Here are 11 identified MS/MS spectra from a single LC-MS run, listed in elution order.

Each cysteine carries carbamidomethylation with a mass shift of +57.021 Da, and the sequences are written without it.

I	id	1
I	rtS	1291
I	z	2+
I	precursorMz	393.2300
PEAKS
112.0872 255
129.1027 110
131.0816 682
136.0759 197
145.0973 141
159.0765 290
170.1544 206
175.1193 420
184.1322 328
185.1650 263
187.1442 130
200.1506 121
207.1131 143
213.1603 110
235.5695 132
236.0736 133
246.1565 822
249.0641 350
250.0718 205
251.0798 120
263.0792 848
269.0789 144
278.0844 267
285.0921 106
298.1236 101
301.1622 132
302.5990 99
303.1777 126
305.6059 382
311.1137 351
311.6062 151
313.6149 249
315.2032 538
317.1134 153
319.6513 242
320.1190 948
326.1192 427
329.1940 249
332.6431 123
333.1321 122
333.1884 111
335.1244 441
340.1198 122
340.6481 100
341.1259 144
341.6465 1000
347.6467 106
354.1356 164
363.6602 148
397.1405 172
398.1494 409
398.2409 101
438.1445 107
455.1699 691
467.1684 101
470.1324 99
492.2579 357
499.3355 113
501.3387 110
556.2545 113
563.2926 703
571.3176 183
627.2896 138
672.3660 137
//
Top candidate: LTAGQPAK
Probability: 0.90
Fragment annotation:
| m/z | ion |
|---|---|
| 129.1027 | y1-H2O |
| 187.1442 | a2 |
| 315.2032 | y3 |
| 571.3176 | y6 |
| 672.3660 | y7 |

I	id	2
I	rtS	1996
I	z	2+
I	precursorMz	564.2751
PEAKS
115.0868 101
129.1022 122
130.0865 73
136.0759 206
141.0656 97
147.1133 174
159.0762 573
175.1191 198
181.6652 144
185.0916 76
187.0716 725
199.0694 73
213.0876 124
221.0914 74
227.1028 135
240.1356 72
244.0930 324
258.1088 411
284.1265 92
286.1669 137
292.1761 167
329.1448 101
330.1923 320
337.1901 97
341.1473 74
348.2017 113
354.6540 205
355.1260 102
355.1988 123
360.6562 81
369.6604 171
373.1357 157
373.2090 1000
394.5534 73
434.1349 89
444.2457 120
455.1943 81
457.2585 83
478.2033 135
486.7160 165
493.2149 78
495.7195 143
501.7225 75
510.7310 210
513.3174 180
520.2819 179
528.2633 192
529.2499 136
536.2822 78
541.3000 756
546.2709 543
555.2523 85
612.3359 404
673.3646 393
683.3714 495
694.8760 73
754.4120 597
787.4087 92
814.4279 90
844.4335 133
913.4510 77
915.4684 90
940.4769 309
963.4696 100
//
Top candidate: DAGEAAAPAPEK at M+1
Probability: 0.90
Fragment annotation:
| m/z | ion |
|---|---|
| 129.1022 | y1-H2O |
| 130.0865 | y1-NH3 |
| 147.1133 | y1 |
| 159.0762 | a2 |
| 187.0716 | b2 |
| 227.1028 | int. PE |
| 240.1356 | int. AAP |
| 244.0930 | b3 |
| 258.1088 | int. AGE |
| 329.1448 | int. AGEA |
| 337.1901 | int. APAP |
| 355.1260 | b4-H2O |
| 355.1988 | y3-H2O |
| 373.1357 | b4 |
| 373.2090 | y3 |
| 444.2457 | y4 |
| 541.3000 | y5 |
| 612.3359 | y6 |
| 683.3714 | y7 |
| 754.4120 | y8 |
| 940.4769 | y10 |

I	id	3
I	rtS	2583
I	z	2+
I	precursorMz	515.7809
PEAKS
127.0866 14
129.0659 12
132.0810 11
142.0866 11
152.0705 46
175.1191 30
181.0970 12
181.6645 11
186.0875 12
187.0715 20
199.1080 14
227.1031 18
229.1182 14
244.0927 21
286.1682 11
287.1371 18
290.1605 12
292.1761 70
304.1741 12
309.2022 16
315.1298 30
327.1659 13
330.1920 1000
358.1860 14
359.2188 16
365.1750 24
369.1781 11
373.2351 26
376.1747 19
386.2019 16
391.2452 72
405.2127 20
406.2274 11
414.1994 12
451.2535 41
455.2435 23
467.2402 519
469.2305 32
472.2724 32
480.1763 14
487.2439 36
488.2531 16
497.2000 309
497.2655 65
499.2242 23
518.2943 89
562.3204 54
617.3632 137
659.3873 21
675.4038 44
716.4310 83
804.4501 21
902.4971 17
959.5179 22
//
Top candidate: AGGEVVITER
Probability: 0.90
Fragment annotation:
| m/z | ion |
|---|---|
| 129.0659 | b2 |
| 175.1191 | y1 |
| 186.0875 | b3 |
| 287.1371 | y2-NH3 |
| 315.1298 | b4 |
| 386.2019 | a5 |
| 405.2127 | y3 |
| 414.1994 | b5 |
| 518.2943 | y4 |
| 617.3632 | y5 |
| 716.4310 | y6 |
| 902.4971 | y8 |
| 959.5179 | y9 |

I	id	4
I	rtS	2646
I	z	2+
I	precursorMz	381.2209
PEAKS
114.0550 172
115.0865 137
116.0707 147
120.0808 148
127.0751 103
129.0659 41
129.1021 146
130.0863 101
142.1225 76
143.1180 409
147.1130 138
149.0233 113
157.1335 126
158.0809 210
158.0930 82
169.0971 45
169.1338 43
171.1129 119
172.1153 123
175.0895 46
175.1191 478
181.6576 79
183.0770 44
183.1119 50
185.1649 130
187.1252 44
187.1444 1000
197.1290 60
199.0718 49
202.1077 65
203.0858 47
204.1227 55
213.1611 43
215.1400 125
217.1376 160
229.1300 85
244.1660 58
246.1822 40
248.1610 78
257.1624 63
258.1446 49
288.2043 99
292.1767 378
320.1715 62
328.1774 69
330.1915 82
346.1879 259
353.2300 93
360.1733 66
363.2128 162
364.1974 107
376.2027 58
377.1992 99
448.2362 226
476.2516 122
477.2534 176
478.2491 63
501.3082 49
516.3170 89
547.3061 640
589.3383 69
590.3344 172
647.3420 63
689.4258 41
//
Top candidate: TIVAMAR
Probability: 0.98
Fragment annotation:
| m/z | ion |
|---|---|
| 158.0930 | y1-NH3 |
| 175.1191 | y1 |
| 187.1444 | a2 |
| 197.1290 | b2-H2O |
| 215.1400 | b2 |
| 229.1300 | y2-NH3 |
| 360.1733 | y3-NH3 |
| 377.1992 | y3 |
| 448.2362 | y4 |
| 547.3061 | y5 |

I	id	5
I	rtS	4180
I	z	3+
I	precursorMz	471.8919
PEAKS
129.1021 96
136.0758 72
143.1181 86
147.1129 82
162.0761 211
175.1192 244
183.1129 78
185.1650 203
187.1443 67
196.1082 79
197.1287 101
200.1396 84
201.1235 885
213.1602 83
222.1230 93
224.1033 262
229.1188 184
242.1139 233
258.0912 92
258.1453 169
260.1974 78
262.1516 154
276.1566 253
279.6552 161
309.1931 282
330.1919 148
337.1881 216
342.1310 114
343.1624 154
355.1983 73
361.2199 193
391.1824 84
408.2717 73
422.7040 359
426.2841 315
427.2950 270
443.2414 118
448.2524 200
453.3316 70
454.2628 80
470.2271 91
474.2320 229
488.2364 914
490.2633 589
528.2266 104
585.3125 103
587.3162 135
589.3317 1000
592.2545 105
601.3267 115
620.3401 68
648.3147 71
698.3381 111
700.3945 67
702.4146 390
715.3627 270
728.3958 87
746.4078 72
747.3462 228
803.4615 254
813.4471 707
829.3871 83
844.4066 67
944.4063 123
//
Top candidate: IVEQDDEHSVSR
Probability: 0.90
Fragment annotation:
| m/z | ion |
|---|---|
| 175.1192 | y1 |
| 185.1650 | a2 |
| 213.1602 | b2 |
| 262.1516 | y2 |
| 361.2199 | y3 |
| 448.2524 | y4 |
| 528.2266 | y9-NH3++ |
| 585.3125 | y5 |
| 592.2545 | y10-H2O++ |
| 829.3871 | y7 |
| 944.4063 | y8 |
Likely also present: DLNIPDEK/2 at m/z 472.24, with y1 147.1129, b2 229.1188, y2 276.1566, b3 343.1624, y3 391.1824, y4 488.2364, y6 715.3627

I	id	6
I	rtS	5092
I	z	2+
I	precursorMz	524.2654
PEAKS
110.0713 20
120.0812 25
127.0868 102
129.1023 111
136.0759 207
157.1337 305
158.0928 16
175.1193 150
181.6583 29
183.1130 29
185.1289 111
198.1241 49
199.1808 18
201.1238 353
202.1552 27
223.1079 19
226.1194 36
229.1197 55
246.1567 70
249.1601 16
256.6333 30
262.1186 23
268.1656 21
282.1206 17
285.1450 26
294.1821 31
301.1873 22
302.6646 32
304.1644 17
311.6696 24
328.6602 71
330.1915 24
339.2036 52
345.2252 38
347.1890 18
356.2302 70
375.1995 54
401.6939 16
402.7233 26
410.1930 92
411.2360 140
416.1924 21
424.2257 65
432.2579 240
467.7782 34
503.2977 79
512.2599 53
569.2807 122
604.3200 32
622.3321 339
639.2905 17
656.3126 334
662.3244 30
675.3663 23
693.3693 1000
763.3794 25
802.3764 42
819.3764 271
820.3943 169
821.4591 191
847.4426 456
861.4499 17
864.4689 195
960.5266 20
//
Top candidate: GGIGTTWEAR
Probability: 0.90
Fragment annotation:
| m/z | ion |
|---|---|
| 158.0928 | y1-NH3 |
| 175.1193 | y1 |
| 246.1567 | y2 |
| 375.1995 | y3 |
| 401.6939 | y7-H2O++ |
| 662.3244 | y5 |
| 763.3794 | y6 |
| 802.3764 | b8 |
| 820.3943 | y7 |

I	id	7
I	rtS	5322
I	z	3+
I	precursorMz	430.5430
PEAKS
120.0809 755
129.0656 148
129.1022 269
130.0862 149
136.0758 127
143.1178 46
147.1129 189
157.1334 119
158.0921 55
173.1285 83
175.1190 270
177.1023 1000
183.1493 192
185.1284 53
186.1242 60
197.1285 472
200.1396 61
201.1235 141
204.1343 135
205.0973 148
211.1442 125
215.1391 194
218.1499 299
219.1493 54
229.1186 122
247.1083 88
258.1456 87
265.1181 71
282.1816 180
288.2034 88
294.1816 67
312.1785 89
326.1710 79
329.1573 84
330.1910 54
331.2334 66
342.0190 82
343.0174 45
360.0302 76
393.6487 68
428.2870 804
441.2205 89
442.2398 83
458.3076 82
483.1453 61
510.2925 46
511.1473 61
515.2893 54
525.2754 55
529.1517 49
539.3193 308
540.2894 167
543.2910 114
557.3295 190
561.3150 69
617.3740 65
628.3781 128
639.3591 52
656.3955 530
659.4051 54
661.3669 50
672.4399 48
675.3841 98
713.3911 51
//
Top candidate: EYVDGSVVEHR
Probability: 0.90
Fragment annotation:
| m/z | ion |
|---|---|
| 136.0758 | Imm-Y |
| 158.0921 | y1-NH3 |
| 175.1190 | y1 |
| 265.1181 | a2 |
| 312.1785 | y2 |
| 441.2205 | y3 |
| 540.2894 | y4 |
| 639.3591 | y5 |
Likely also present: GFVEPIAK/2 at m/z 430.75, with y1 147.1129, b2 205.0973, y2 218.1499, y3 331.2334, y4 428.2870, y5 557.3295, y6 656.3955

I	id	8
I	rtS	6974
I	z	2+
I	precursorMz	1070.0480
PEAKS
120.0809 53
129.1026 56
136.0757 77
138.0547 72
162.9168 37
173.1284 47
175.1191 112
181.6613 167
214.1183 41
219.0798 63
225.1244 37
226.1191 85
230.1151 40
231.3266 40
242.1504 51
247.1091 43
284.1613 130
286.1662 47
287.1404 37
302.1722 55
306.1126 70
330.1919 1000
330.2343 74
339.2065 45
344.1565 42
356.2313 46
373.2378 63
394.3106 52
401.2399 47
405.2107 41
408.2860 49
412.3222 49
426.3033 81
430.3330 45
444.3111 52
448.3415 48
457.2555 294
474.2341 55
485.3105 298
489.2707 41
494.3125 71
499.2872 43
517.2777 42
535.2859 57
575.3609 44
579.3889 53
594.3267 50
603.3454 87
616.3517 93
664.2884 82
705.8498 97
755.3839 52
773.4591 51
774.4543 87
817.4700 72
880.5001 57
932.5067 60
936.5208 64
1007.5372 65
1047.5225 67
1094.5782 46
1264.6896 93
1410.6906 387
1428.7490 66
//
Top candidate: TSLVAGTVPEHDDVLLSTER
Probability: 0.90
Fragment annotation:
| m/z | ion |
|---|---|
| 175.1191 | y1 |
| 230.1151 | int. AGT |
| 284.1613 | b3-H2O |
| 302.1722 | b3 |
| 401.2399 | b4 |
| 405.2107 | y3 |
| 474.2341 | y4-H2O |
| 705.8498 | y12++ |
| 755.3839 | y13++ |
| 932.5067 | y8 |
| 1410.6906 | y12 |

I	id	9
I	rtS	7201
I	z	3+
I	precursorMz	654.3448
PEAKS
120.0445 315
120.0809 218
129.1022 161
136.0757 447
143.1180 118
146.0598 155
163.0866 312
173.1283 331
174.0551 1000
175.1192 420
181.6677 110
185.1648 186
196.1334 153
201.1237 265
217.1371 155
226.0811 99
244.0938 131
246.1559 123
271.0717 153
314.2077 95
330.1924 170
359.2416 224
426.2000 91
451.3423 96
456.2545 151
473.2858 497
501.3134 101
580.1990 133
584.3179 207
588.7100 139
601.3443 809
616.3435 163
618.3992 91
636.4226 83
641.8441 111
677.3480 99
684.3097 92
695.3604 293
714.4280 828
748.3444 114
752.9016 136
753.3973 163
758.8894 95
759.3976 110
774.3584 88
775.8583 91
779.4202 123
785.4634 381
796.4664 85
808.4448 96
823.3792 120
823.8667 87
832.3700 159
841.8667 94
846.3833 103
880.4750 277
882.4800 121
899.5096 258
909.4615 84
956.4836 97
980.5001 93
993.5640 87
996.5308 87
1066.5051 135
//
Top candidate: SLMIYAGSNEVQVTHIAK
Probability: 0.90
Fragment annotation:
| m/z | ion |
|---|---|
| 129.1022 | y1-H2O |
| 136.0757 | Imm-Y |
| 173.1283 | a2 |
| 201.1237 | b2 |
| 314.2077 | y3-NH3 |
| 641.8441 | y12++ |
| 677.3480 | y13++ |
| 758.8894 | y14++ |
| 759.3976 | y14++ M+1 |
| 796.4664 | y7 |
| 1066.5051 | b10 |

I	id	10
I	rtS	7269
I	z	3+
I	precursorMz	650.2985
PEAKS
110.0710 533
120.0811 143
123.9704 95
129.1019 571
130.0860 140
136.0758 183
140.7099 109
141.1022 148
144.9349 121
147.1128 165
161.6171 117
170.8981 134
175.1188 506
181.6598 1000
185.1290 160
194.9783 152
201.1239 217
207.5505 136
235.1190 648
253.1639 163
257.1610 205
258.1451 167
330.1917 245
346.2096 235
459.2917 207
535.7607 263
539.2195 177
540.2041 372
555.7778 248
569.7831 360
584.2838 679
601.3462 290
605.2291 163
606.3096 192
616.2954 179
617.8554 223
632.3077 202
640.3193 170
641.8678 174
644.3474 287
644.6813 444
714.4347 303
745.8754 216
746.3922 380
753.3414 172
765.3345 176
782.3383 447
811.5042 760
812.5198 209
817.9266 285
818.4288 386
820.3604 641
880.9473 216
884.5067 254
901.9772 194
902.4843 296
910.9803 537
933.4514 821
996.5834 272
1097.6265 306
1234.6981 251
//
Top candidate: LEHEASDPHLWDDQTR
Probability: 0.90
Fragment annotation:
| m/z | ion |
|---|---|
| 110.0710 | Imm-H |
| 175.1188 | y1 |
| 535.7607 | y8++ |
| 584.2838 | y9++ |
| 782.3383 | b7 |
| 820.3604 | y6 |
| 933.4514 | y7 |
Likely also present: KSVADDVHTGQPALALAQK/3 at m/z 650.35, with y1 147.1128, y3 346.2096, b6 616.2954, y8 811.5042, y12 1234.6981

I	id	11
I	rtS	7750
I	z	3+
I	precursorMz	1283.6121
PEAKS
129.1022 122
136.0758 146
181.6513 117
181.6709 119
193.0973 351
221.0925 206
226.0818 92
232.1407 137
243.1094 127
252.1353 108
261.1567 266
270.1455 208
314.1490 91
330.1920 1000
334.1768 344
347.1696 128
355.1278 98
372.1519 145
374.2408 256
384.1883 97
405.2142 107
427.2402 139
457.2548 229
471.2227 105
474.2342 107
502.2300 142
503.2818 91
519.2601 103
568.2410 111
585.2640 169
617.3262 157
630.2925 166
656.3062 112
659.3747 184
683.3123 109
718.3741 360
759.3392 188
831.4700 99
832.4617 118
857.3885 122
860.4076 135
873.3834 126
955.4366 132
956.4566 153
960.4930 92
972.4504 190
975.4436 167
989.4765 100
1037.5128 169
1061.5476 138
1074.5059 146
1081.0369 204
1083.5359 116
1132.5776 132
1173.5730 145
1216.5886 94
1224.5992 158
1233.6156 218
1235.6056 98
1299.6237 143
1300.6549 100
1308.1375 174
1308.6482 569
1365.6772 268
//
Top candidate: GYLANQENVMNPATWSGTGVVASHMTATEITNELNK
Probability: 0.90
Fragment annotation:
| m/z | ion |
|---|---|
| 129.1022 | y1-H2O |
| 136.0758 | Imm-Y |
| 193.0973 | a2 |
| 221.0925 | b2 |
| 243.1094 | int. NQ |
| 252.1353 | int. PAT-H2O |
| 261.1567 | y2 |
| 270.1455 | int. PAT |
| 314.1490 | int. ANQ |
| 334.1768 | b3 |
| 372.1519 | int. NQE |
| 374.2408 | y3 |
| 384.1883 | int. NPAT |
| 405.2142 | b4 |
| 471.2227 | int. QENV |
| 502.2300 | b5-NH3 |
| 503.2818 | y4 |
| 519.2601 | b5 |
| 617.3262 | y5 |
| 630.2925 | b6-NH3 |
| 718.3741 | y6 |
| 759.3392 | b7-NH3 |
| 831.4700 | y7 |
| 873.3834 | b8-NH3 |
| 960.4930 | y8 |
| 972.4504 | b9-NH3 |
| 989.4765 | b9 |
| 1061.5476 | y9 |
| 1132.5776 | y10 |
| 1173.5730 | y22++ |
| 1233.6156 | y11 |
| 1299.6237 | y25-NH3++ |
| 1308.1375 | y25++ |

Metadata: Origin (species): Mycobacterium tuberculosis H37Rv. Peptides were produced with trypsin as the protease. Spectrometer: Orbitrap Eclipse.